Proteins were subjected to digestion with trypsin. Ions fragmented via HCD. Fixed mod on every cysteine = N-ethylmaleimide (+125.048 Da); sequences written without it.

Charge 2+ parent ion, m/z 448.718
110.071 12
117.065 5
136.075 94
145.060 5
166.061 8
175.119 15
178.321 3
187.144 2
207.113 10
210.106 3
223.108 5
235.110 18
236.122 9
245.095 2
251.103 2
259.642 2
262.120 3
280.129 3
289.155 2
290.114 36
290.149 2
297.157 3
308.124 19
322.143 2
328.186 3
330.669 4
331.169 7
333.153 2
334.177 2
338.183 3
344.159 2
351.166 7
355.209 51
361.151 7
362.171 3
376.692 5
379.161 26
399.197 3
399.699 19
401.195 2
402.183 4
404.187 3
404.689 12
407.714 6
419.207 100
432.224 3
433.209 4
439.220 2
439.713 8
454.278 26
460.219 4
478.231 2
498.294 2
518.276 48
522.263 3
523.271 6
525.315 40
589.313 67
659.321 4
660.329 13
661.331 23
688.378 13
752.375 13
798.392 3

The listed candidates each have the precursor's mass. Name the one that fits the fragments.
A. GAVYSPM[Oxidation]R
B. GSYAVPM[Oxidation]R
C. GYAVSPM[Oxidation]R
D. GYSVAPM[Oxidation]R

Chosen: B (GSYAVPM[Oxidation]R).

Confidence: secure, 99%
Peak identities:
m/z 117.065: a2
m/z 136.075: imm(Y)
m/z 145.060: b2
m/z 175.119: y1
m/z 207.113: internal-YA-CO
m/z 223.108: internal-SY-CO
m/z 235.110: internal-YA
m/z 245.095: internal-PM[Oxidation]
m/z 251.103: internal-SY
m/z 259.642: y4^2
m/z 280.129: a3
m/z 290.114: b3-H2O
m/z 308.124: b3
m/z 334.177: internal-YAV
m/z 351.166: a4
m/z 355.209: y3-CH4SO
m/z 361.151: b4-H2O
m/z 376.692: y6^2
m/z 379.161: b4
m/z 401.195: y3-H2O
m/z 402.183: y3-NH3
m/z 419.207: y3
m/z 439.713: parent-H2O^2
m/z 454.278: y4-CH4SO
m/z 460.219: b5-H2O
m/z 478.231: b5
m/z 518.276: y4
m/z 525.315: y5-CH4SO
m/z 589.313: y5
m/z 688.378: y6-CH4SO
m/z 752.375: y6